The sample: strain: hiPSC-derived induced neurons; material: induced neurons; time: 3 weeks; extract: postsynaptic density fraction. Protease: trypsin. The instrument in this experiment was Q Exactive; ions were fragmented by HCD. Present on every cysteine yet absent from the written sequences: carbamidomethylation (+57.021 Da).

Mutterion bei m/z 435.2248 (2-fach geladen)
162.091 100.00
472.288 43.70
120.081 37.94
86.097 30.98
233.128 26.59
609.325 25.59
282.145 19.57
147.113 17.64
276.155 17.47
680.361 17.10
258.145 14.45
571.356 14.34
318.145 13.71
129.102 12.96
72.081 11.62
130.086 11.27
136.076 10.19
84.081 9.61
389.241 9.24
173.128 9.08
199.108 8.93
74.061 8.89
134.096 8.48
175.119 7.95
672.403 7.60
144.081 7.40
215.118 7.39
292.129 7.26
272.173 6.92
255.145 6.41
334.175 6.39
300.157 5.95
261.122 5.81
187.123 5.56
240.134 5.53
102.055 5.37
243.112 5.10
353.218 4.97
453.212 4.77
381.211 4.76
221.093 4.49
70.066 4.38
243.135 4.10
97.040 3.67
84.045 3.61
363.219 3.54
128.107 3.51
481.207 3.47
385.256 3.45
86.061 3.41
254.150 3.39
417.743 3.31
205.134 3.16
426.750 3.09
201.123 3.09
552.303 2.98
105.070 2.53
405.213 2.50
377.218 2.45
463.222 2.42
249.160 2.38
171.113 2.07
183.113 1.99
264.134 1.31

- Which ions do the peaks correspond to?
  147.11 [y1]; 276.16 [y2]; 389.24 [y3]; 552.30 [y4]; 609.33 [y5]; 680.36 [y6]; 261.12 [b2]; 318.15 [b3]; 481.21 [b4]; 129.10 [y1-H2O]; 130.09 [y1-NH3]; 258.15 [y2-H2O]; 243.11 [b2-H2O]; 162.09 [a1]; 233.13 [a2]; 453.21 [a4]; 221.09 [internal-GY]; 243.14 [internal-IE]; 292.13 [internal-AGY]; 334.18 [internal-GYI]; 405.21 [internal-AGYI]; 463.22 [internal-GYIE]; 84.05 [immonium E-H2O]; 84.08 [immonium K-NH3]; 86.10 [immonium L/I]; 102.06 [immonium E]; 120.08 [immonium F]; 136.08 [immonium Y]

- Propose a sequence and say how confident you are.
  [Acetyl]-FAGYIEK
How sure: 90%

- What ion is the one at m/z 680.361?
  You are looking at y6 at m/z 680.361, which corresponds to the last 6 residues (AGYIEK), charge 1+.

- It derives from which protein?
  Neurofilament medium polypeptide (NEFM, P07197, Homo sapiens), residues 112 to 118; number of other genes with the same peptide: 1.

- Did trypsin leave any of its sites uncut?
  Missed cleavages: none.

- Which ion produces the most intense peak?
  The signal at m/z 162.091 is annotated a1: the first residue (F), charge 1+, minus CO.